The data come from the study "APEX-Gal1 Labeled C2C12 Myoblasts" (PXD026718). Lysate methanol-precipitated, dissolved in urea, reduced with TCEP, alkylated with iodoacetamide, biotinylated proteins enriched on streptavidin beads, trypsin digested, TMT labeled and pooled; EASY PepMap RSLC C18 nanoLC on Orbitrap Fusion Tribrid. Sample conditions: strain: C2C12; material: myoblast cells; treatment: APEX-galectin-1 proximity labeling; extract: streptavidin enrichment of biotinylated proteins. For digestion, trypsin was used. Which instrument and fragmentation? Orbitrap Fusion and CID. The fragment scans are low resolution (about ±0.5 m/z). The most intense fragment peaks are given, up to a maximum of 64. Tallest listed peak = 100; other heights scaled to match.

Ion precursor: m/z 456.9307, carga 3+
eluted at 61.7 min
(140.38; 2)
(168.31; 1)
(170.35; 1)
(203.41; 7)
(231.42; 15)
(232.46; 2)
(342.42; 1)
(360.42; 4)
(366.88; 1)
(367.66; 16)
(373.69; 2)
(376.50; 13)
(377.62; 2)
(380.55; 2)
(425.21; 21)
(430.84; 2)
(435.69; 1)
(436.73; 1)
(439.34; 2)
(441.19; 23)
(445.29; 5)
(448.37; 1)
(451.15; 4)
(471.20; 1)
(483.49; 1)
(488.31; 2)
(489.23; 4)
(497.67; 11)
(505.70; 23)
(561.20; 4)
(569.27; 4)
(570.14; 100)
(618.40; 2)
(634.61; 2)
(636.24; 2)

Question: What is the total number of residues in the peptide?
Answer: Its length is 7 residues.

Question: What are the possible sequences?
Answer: TEEEFK(tmt)K(tmt) 99%

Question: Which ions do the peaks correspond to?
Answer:
| m/z | ion |
|---|---|
| 376.50 | y1 |
| 367.66 | y2 2+ |
| 441.19 | y3 2+ |
| 505.70 | y4 2+ |
| 570.14 | y5 2+ |
| 231.42 | b2 |
| 360.42 | b3 |
| 489.23 | b4 |
| 636.24 | b5 |
| 497.67 | b6 2+ |
| 561.20 | y5-H2O 2+ |
| 203.41 | a2 |
| 451.15 | precursor-H2O 3+ |
| 377.62 | y1 iso1 |

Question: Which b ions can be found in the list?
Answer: b2, b3, b4, b5 and b6.

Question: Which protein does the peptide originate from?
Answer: Protein disulfide-isomerase A3 (Pdia3, P27773), residues 141 to 147.